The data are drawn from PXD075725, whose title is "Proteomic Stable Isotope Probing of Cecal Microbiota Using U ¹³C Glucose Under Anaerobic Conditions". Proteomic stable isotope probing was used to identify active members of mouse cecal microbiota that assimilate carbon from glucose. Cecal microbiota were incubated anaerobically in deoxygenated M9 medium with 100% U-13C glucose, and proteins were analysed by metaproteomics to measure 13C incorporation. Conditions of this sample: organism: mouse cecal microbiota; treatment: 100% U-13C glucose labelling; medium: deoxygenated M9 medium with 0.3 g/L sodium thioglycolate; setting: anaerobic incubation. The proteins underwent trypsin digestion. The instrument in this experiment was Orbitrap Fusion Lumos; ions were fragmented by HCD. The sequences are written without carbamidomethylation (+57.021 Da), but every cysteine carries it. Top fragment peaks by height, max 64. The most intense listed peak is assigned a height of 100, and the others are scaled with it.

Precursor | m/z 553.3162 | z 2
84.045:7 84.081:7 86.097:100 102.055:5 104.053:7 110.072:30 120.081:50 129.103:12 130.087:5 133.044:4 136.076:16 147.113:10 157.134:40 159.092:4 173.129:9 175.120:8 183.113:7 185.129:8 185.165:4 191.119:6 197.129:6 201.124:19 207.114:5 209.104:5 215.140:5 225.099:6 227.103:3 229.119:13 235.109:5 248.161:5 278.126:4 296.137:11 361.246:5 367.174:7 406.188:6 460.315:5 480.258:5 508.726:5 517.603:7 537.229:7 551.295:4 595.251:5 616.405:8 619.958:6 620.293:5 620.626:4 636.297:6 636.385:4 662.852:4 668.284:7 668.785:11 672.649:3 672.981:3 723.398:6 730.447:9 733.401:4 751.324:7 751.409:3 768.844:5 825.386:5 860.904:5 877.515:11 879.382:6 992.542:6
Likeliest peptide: LDFNGVVLTK (confidence 99%)
Modified residues: none
Monoisotopic mass: 1104.6179 Da
Precursor mass error: -0.1 ppm
Share of listed intensity explained: 45%
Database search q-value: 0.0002
Observed mass: 1104.618 Da
Order not fixed by the main ion series: G5-V6
Ion assignments: imm. L/I = 86.097, imm. F = 120.081, a2 = 201.124, b2 = 229.119, y1-H2O = 129.103, y8 = 877.515, y1 = 147.113, y7 = 730.447, y6 = 616.405, imm. K-NH3 = 84.081, y9 = 992.542, internal LT-H2O = 197.129, y3 = 361.246, y4 = 460.315, y1-NH3 = 130.087, internal LT = 215.140, y2 = 248.161